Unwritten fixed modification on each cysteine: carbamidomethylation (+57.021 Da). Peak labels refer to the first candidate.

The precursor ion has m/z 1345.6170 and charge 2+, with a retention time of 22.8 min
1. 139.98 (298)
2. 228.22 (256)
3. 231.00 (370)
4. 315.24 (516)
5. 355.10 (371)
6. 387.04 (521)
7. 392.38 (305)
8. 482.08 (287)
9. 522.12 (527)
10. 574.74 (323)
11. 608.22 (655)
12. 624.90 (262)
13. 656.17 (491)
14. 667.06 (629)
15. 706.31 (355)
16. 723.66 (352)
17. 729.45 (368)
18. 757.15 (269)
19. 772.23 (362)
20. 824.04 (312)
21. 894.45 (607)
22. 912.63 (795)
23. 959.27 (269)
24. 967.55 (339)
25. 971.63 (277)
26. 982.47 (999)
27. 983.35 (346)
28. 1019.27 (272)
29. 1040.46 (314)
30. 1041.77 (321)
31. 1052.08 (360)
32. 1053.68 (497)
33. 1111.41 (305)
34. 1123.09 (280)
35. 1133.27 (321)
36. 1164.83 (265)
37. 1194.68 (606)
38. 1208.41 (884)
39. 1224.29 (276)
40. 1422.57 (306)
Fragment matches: 315.24 [y3 +PAK], 982.47 [y9], 1111.41 [y10 +E], 355.10 [b3 +[Gln->pyro-Glu]-QKD], 706.31 [b13++], 983.35 [y9 isotope]
Top candidate: [Gln->pyro-Glu]-QKDEEVEAVEEAAAPEPEDQPTPAK
Certainty: highly likely
PTMs: cyclisation to pyroglutamate on the N-terminus
Molecular formula: C114H176N28O47
Monoisotopic mass: 2689.2243 Da
Intensity explained: 18%
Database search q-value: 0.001
Neutral mass: 2689.219 Da

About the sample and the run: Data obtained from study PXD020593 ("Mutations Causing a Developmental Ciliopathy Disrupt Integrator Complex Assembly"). The study's record names Drosophila melanogaster and Homo sapiens. The sample: strain: S2. The protease used was trypsin. Acquisition was done on Orbitrap Fusion. Fragment m/z values are accurate only to about 0.5.